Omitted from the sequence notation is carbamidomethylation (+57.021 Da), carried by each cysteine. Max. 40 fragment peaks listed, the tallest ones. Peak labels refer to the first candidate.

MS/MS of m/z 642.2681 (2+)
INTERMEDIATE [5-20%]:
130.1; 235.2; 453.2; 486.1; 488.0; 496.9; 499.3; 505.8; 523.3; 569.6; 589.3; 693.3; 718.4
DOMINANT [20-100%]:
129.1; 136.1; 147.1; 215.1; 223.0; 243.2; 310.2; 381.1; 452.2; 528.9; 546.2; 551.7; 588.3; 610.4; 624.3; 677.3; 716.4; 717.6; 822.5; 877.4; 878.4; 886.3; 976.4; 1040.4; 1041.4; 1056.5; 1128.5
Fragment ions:
* 129.1 = y1-H2O
* 147.1 = y1
* 223.0 = a2
* 310.2 = y2
* 381.1 = y3 or b3-NH3
* 452.2 = y4
* 523.3 = y5
* 610.4 = y6
* 886.3 = y8
ID: YSM[Oxidation]EM[Oxidation]SAAAYK - 0.99
PTMs: oxidation on M3 and oxidation on M5
Theoretical neutral mass: 1282.5210 Da
Matched intensity: 25%
Precursor neutral mass: 1282.522 Da

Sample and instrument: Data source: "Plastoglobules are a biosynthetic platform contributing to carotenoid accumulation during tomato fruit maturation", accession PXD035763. Organism: Solanum lycopersicum. The sample: strain: Micro-Tom; material: fruit plastoglobules. Protease for the digest: trypsin. Measurements were performed with Orbitrap Exploris 480 as the instrument. Fragments were measured at unit resolution, so match them within 0.5 m/z.